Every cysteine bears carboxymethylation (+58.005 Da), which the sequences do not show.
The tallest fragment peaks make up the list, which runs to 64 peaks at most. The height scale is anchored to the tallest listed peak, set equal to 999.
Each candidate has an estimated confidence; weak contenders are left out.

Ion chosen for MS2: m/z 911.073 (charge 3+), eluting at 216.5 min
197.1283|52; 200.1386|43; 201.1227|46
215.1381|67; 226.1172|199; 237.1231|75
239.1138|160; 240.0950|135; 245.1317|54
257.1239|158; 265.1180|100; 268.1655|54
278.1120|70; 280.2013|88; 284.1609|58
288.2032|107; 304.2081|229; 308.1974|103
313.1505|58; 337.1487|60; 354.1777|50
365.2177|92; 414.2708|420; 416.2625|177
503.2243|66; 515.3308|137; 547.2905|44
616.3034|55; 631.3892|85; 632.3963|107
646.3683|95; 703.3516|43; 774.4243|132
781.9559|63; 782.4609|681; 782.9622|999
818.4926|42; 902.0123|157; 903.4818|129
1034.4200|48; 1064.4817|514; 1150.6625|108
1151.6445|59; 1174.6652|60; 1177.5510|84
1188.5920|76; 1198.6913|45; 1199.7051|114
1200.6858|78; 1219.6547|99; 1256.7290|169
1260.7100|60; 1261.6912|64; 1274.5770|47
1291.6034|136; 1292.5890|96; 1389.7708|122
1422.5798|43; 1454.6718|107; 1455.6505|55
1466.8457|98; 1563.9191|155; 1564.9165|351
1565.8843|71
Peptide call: WTCTQSSISPQYNICEQMVQIR (strong)
Mods: only the fixed ones | Monoisotopic mass: 2730.2088 Da | Backbone bonds with an ion: 10 of 21 | Order not shown by the fragments: W1-Q11, I21-R22
Assignments:
1064.4817	y8
416.2625	y3
515.3308	y4
1291.6034	y10
774.4243	y6
903.4818	y7
1454.6718	y11
288.2032	y2
646.3683	y5
1177.5510	y9
503.2243	internal-PQYN
313.1505	internal-SPQ
616.3034	internal-PQYNI
1034.4200	b9-H2O
1274.5770	y10-NH3
1422.5798	b12-H2O

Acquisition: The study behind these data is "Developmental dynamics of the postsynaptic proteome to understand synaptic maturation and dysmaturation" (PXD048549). Species in the dataset: Callithrix jacchus and Mus musculus. The sample: health: normal; time: adult; extract: postsynaptic density fraction. The sample was digested using trypsin. Spectra were recorded on Q Exactive HF-X using HCD fragmentation.